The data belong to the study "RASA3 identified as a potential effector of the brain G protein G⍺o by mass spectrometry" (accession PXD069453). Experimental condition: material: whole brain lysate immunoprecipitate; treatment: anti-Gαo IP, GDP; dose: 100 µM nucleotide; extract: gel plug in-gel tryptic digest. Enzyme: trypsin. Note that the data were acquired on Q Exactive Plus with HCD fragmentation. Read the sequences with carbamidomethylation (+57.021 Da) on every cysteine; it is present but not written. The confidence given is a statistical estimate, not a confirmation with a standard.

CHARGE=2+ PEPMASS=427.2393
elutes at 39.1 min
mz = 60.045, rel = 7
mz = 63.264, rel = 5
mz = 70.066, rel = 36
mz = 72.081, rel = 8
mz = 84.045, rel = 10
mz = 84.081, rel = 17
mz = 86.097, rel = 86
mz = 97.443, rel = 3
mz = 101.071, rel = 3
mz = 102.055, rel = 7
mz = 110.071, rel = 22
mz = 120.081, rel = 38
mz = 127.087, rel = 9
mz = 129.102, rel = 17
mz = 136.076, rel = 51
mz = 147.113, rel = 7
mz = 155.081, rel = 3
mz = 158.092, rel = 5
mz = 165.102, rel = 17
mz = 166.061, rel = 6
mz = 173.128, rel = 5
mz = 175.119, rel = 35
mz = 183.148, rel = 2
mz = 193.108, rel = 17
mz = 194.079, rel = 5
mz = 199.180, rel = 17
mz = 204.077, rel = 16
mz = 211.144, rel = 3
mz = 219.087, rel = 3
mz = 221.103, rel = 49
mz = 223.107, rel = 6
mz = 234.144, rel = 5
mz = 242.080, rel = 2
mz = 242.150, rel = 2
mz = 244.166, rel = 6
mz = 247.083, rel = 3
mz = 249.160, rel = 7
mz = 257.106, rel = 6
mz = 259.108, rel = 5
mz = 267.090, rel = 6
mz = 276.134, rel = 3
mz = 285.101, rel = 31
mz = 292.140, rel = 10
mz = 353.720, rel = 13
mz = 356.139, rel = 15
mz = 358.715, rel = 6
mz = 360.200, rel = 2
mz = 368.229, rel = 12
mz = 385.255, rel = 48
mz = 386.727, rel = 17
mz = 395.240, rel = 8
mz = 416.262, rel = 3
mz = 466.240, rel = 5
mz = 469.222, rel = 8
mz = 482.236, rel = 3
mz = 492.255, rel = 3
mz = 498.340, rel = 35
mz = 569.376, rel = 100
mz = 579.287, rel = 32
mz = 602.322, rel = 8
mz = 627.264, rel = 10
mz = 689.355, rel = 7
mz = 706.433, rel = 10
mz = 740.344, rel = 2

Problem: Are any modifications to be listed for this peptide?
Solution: Yes, report oxidation on M1.

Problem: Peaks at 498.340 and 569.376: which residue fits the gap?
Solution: Subtraction gives 71.036, which matches the residue mass of alanine (A) (71.037).

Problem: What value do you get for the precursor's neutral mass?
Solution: Subtract 1.00728 from the m/z and multiply the result by 2: 852.464 Da.

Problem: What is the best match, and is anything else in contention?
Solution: M[Oxidation]HAIPLR 99%

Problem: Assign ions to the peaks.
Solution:
ion	m/z
y1	175.119
y3	385.255
y4	498.340
y5	569.376
y6	706.433
y6(2+)	353.720
b2	285.101
b3	356.139
b4	469.222
y1-NH3	158.092
y3-NH3	368.229
b2-CH4SO	221.103
b2-H2O	267.090
b3-CH4SO	292.140
a2	257.106
precursor-CH4SO(2+)	395.240
int IP-CO	183.148
int IP	211.144
P immonium	70.066
L/I immonium	86.097
H immonium	110.071